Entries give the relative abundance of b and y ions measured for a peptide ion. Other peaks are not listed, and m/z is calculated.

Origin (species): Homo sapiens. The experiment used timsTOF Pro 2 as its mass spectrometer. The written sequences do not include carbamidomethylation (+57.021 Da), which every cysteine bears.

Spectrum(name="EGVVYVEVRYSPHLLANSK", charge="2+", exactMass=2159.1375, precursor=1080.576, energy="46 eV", productMz=np.array([234.14,286.14,348.19,419.22,532.31,548.27,645.39,782.45,879.50,1281.65,1515.76]), i=np.array([100.0,54.0,65.5,72.6,65.5,85.8,58.4,73.4,76.1,57.5,58.4]), annotation=["y2","b3","y3","y4","y5","b5","y6","y7","y8","b11","b13"])

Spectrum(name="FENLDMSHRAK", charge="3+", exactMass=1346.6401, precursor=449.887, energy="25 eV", productMz=np.array([277.12,374.25,391.16,422.71,504.25,511.31,536.27,598.34,600.79,619.27,729.38,844.41,957.49]), i=np.array([64.3,63.6,62.4,70.3,54.0,41.2,73.9,50.9,100.0,27.9,49.1,59.4,47.3]), annotation=["b2","y3","b3","y7++","b4","y4","y9++","y5","y10++","b5","y6","y7","y8"])

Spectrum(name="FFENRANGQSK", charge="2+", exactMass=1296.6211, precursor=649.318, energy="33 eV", productMz=np.array([234.14,295.14,419.22,760.41,765.37,879.41,936.43,1003.49,1064.49]), i=np.array([89.3,100.0,59.5,62.6,59.5,68.7,29.8,45.8,35.1]), annotation=["y2","b2","y4","y7","b6","b7","b8","y9","b9"])

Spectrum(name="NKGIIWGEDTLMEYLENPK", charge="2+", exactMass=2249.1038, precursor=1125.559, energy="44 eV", productMz=np.array([413.25,526.33,712.41,892.44,898.48,1013.51,1358.68]), i=np.array([67.5,50.0,9.2,100.0,23.3,30.0,61.7]), annotation=["b4","b5","b6","y7","b8","b9","b12"])

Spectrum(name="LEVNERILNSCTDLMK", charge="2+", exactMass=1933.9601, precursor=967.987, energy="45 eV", productMz=np.array([391.24,607.31,741.39,854.37,854.47,967.56,968.42,1544.74]), i=np.array([40.9,100.0,15.9,81.1,56.8,72.0,22.0,19.7]), annotation=["y3","y5","b6","y7","b7","b8","y8","b13"])

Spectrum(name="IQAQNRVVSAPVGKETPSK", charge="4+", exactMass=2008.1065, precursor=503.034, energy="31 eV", productMz=np.array([313.19,331.20,405.73,423.24,432.25,471.77,498.78,507.28,561.29,689.38,727.92,746.40,784.94,810.46,845.47,848.97,884.49,909.53,942.53,1013.56,1100.59,1199.66]), i=np.array([33.1,77.8,12.8,40.1,19.8,100.0,56.1,47.1,39.3,18.7,33.1,47.5,42.4,32.3,38.5,19.8,18.3,18.7,57.2,14.0,29.6,24.1]), annotation=["b3","y3","b7++","y8++","y4","y9++","b9++","y10++","y5","y6","y14++","y7","y15++","b7","y8","y16++","y17++","b8","y9","y10","y11","y12"])

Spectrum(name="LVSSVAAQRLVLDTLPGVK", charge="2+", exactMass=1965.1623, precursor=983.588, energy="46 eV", productMz=np.array([400.26,513.34,614.39,842.50,912.53,1124.68]), i=np.array([100.0,45.7,32.2,64.3,45.0,42.1]), annotation=["y4","y5","y6","y8","b9","b11"])

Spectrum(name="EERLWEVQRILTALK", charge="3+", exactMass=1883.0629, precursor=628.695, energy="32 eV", productMz=np.array([432.28,521.34,528.28,545.37,658.45,714.36,726.90,735.45,777.43,812.94,843.40,869.49,878.02]), i=np.array([47.6,57.9,27.6,33.5,30.3,25.6,29.9,100.0,40.6,44.1,35.4,39.8,38.2]), annotation=["y4","y9++","b4","y5","y6","b5","b11++","y12++","b12++","b13++","b6","b14++","y14++"])

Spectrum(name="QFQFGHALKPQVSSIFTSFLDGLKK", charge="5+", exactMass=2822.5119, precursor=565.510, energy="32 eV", productMz=np.array([275.21,373.17,388.29,404.19,445.31,465.24,504.79,560.34,578.32,641.84,673.42,678.38,745.34,771.43,778.40,820.49,834.95,835.46,883.99,907.52,929.46,1008.57,1057.56,1154.61,1155.64,1210.67]), i=np.array([27.6,36.4,28.1,31.2,52.6,39.9,65.8,100.0,26.8,54.4,25.0,28.1,12.7,53.1,39.9,18.4,31.6,44.7,42.6,23.7,31.6,34.2,36.8,27.6,29.8,28.5]), annotation=["y2","b6++","y3","b3","y4","b8++","y9++","y5","y10++","b11++","y6","y12++","b6","y14++","b14++","y7","b15++","y15++","y16++","y8","b8","y9","b9","b10","y10","y22++"])

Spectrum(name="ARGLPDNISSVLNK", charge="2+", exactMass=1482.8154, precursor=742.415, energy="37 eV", productMz=np.array([374.24,560.34,610.33,647.37,724.37,760.46,837.46,874.50,924.49,1011.52,1086.58,1110.59,1223.67,1337.72]), i=np.array([59.3,100.0,65.9,7.3,49.6,65.0,49.6,50.4,56.9,73.2,47.1,35.0,43.1,39.0]), annotation=["y3","y5","b6","y6","b7","y7","b8","y8","b9","b10","y10","b11","b12","b13"])

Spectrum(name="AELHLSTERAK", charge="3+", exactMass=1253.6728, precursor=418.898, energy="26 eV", productMz=np.array([201.09,374.25,402.73,471.26,503.29,527.80,564.31,592.33,604.34,691.37,804.46,941.52]), i=np.array([57.1,39.9,73.2,11.6,46.0,80.3,67.2,63.6,59.1,100.0,37.9,26.8]), annotation=["b2","y3","y7++","y8++","y4","y9++","b5","y10++","y5","y6","y7","y8"])

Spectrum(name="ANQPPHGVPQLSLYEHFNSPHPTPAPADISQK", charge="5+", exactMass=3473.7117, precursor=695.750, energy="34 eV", productMz=np.array([463.75,475.29,562.80,661.35,723.37,758.40,780.39,853.93,922.46,926.49,986.98,1027.54,1059.01,1124.59]), i=np.array([71.0,61.4,70.4,67.6,46.2,64.8,100.0,57.2,52.4,55.2,51.7,49.0,6.9,59.3]), annotation=["y9++","y4","y11++","y6","y14++","y7","y15++","y16++","y17++","y9","y18++","y10","b19++","y11"])

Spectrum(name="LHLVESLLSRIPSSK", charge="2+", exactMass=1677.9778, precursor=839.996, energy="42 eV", productMz=np.array([364.23,418.23,463.30,531.31,592.35,679.38,687.41,774.45,792.46,887.53,905.55,992.58,1087.65,1216.69,1261.76,1315.76]), i=np.array([95.3,85.8,74.0,22.0,38.6,54.3,45.7,100.0,93.7,48.8,48.0,76.4,56.7,46.5,55.1,33.1]), annotation=["b3","y4","b4","y5","b5","b6","y6","y7","b7","y8","b8","b9","y10","y11","b11","y12"])

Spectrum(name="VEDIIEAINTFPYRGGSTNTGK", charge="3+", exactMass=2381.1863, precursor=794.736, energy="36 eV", productMz=np.array([344.15,457.23,570.31,888.45,906.95,963.49,1020.03,1077.54,1098.57,1118.55]), i=np.array([40.2,100.0,33.9,19.7,69.3,35.0,37.4,39.0,34.6,11.0]), annotation=["b3","b4","b5","b16++","y17++","y18++","y19++","y20++","b10","b21++"])